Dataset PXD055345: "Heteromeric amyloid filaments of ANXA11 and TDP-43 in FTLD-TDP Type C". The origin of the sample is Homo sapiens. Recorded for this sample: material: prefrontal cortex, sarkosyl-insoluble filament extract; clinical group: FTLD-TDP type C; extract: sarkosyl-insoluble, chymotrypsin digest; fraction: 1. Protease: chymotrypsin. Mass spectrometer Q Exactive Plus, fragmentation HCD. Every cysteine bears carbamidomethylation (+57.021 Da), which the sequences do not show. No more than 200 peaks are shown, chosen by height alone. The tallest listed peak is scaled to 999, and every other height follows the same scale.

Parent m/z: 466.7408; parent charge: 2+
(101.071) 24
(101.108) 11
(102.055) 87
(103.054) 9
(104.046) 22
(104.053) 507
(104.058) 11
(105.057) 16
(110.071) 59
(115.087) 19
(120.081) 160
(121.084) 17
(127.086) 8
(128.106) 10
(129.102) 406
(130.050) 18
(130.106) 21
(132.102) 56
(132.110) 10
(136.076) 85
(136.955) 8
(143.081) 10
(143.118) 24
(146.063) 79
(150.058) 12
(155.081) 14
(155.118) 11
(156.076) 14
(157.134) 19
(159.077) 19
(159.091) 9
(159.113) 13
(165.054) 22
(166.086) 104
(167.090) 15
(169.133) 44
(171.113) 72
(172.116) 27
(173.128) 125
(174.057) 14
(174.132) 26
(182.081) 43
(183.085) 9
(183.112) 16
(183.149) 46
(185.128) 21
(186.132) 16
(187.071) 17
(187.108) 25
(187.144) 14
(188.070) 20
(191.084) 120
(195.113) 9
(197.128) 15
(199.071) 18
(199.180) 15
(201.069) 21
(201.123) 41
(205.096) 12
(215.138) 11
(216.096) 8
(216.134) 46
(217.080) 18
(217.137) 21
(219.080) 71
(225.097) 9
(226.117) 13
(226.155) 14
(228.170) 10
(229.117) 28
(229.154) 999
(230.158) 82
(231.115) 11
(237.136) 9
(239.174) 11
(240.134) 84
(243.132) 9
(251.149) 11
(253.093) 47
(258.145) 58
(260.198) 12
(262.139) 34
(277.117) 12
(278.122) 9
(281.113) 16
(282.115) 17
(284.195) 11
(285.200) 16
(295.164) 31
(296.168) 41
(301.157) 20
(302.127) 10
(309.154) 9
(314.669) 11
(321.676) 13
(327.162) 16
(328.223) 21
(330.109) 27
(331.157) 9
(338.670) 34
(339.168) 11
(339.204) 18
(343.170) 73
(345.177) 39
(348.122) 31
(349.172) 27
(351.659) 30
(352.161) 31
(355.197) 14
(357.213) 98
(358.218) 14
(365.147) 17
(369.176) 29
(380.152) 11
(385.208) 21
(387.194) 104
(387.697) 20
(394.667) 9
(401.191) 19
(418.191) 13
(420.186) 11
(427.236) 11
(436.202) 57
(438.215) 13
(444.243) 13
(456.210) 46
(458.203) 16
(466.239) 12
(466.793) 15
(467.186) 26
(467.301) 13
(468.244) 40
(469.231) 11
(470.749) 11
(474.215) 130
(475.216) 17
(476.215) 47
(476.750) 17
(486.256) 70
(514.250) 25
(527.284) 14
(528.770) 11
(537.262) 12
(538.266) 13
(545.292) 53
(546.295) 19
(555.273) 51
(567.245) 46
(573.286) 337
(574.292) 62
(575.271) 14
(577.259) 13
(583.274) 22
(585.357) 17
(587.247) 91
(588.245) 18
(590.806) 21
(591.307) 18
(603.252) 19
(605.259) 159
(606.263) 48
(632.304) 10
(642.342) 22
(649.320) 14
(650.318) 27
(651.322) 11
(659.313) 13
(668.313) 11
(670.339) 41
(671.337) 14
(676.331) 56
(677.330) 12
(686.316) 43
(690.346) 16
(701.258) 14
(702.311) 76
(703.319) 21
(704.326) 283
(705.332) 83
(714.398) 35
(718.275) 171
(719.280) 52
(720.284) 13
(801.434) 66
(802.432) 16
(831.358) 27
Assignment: MSEKEVPL [99%]
Modifications: none
Formula: C40H69N9O14S
Theoretical neutral mass: 931.4685 Da
Precursor error: -1.5 ppm
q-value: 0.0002
Species: Homo sapiens
Precursor neutral mass: 931.467 Da
Matched peaks: 101.11 immonium K, 102.06 immonium E, 104.05 immonium M, 105.06 immonium M 13C, 132.10 y1, 191.08 a2, 201.07 b2-H2O, 219.08 b2, 229.15 y2, 230.16 y2 13C, 328.22 y3, 330.11 b3-H2O, 339.20 internal-KEV-H2O, 345.18 internal-SEK, 348.12 b3, 357.21 internal-KEV, 358.22 internal-KEV 13C, 401.19 b7++, 458.20 b4-H2O, 474.22 internal-SEKE, 475.22 internal-SEKE 13C, 476.22 b4, 486.26 internal-EKEV, 577.26 a5, 585.36 y5, 587.25 b5-H2O, 588.25 b5-H2O 13C, 605.26 b5, 606.26 b5 13C, 676.33 a6, 677.33 a6 13C, 686.32 b6-H2O, 704.33 b6, 705.33 b6 13C, 714.40 y6, 801.43 y7, 802.43 y7 13C